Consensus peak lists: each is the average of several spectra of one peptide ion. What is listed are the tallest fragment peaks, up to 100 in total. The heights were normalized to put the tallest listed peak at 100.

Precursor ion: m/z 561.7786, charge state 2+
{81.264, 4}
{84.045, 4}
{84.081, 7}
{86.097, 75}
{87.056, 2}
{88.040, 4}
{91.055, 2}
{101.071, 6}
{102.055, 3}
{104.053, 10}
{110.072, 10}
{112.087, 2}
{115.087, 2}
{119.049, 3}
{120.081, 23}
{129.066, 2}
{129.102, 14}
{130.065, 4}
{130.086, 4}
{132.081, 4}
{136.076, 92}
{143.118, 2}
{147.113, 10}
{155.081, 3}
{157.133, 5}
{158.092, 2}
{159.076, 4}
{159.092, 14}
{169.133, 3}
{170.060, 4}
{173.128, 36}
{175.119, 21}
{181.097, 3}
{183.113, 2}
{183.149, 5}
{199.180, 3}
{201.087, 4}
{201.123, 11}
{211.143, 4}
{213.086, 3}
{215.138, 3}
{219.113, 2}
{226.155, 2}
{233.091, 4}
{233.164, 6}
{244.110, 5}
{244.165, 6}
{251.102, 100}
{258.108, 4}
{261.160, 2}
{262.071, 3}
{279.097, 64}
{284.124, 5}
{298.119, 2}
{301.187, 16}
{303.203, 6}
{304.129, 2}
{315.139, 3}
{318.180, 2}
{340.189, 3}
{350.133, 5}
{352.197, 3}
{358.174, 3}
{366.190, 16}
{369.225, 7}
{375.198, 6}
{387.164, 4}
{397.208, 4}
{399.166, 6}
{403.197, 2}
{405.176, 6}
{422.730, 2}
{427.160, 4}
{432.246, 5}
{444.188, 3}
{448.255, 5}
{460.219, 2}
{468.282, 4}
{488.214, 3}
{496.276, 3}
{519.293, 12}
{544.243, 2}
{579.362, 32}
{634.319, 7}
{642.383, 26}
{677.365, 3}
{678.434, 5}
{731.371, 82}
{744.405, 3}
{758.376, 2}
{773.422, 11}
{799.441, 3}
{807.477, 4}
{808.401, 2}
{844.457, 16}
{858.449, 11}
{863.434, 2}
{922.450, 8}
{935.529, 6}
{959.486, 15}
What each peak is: 84.045 Imm-E-H2O, 84.081 Imm-K-NH3, 86.097 Imm-L/I, 102.055 Imm-E, 104.053 Imm-M, 129.102 y(1)-H2O, 130.086 y(1)-NH3, 136.076 Imm-Y, 147.113 y(1), 183.149 int(PL-CO), 211.143 int(PL), 251.102 a(2), 262.071 b(2)-NH3, 279.097 b(2), 303.203 y(3), 340.189 int(PLE), 350.133 b(3), 397.208 int(PLEG), 422.730 y(8)^2, 432.246 y(4), 496.276 int(PLEGV), 642.383 y(6), 773.422 y(7), 844.457 y(8), 959.486 y(9)
Best candidate: YN[Deamidated]AMPLEGVK (prob. 95%)
Molecular formula: C50H79N11O16S; Intensity explained: 49%; Order not shown by the fragments: P5-L6, G8-V9
Probable co-eluting peptide: DYLPDAFGPK, charge 2, m/z 561.78; its peaks: 244.165 y(2), 301.187 y(3), 448.255 y(4), 519.293 y(5), 634.319 y(6), 731.371 y(7)

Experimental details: Organism(s): Escherichia coli. Frag. method: HCD.